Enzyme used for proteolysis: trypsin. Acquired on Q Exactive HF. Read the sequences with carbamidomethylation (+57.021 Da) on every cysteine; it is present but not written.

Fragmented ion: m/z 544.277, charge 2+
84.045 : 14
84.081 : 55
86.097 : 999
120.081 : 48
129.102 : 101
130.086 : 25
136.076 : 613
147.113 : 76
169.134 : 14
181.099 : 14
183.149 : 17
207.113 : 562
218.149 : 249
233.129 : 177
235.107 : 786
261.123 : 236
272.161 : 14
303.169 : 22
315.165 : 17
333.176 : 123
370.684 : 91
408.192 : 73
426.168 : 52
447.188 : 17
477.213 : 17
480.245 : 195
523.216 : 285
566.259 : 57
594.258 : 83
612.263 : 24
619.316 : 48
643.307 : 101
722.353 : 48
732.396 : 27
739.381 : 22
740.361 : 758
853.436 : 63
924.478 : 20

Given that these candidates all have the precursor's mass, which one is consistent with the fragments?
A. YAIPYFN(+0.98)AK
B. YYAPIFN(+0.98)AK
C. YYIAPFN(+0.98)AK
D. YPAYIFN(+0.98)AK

The answer is A, YAIPYFN(+0.98)AK. Matching b and y ions: 10 for A, 5 for B, 5 for C and 6 for D.

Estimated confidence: 99%
Marked peaks: {"147.113": "y1", "218.149": "y2", "333.176": "y3", "480.245": "y4", "643.307": "y5", "740.361": "y6", "370.684": "y6++", "853.436": "y7", "924.478": "y8", "235.107": "b2", "129.102": "y1-H2O", "130.086": "y1-NH3", "315.165": "y3-H2O", "207.113": "a2", "233.129": "PY-CO internal", "261.123": "PY internal", "408.192": "PYF internal", "426.168": "YFN(+0.98) internal", "523.216": "PYFN(+0.98) internal", "594.258": "PYFN(+0.98)A internal", "84.081": "Imm-K-NH3", "86.097": "Imm-L/I", "120.081": "Imm-F", "136.076": "Imm-Y"}